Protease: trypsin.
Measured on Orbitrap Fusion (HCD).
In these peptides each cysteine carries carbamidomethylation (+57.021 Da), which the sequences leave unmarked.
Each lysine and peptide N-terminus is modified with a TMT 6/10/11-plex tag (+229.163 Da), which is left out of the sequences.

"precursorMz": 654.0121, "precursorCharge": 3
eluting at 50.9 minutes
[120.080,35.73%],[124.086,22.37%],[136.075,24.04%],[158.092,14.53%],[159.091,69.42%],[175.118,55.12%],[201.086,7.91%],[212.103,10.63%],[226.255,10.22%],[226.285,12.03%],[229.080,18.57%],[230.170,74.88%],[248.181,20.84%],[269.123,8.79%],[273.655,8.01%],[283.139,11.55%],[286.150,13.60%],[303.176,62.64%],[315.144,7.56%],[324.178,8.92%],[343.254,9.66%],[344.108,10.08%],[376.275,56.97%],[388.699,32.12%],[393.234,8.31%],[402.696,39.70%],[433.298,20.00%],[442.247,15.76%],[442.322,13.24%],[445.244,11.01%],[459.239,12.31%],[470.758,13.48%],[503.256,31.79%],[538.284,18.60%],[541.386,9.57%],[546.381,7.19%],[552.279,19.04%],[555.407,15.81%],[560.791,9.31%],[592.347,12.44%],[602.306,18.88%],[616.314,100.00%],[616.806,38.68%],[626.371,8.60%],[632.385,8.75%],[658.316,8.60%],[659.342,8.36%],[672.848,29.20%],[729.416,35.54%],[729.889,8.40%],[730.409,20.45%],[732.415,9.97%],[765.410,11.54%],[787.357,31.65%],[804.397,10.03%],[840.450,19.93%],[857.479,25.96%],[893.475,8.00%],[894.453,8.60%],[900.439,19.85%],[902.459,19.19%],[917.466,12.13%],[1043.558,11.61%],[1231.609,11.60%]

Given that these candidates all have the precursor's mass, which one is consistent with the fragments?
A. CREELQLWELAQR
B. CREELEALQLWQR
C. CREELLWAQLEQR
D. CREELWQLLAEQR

D, CREELWQLLAEQR.

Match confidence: 0.99
Peaks accounted for:
y1	175.118
y2	303.176
y4	503.256
y6	729.416
y7	857.479
y8	1043.558
b2^2+	273.655
b4	804.397
b4^2+	402.696
b5	917.466
b5^2+	459.239
b6^2+	552.279
b7	1231.609
b7^2+	616.314
b8^2+	672.848
y1-NH3	158.092
y2-NH3	286.150
y7-NH3	840.450
b3-NH3	658.316
b4-NH3	787.357
b5-NH3	900.439
internal AE	201.086
internal WQ	315.144
imm(W)	159.091
whole tag	230.170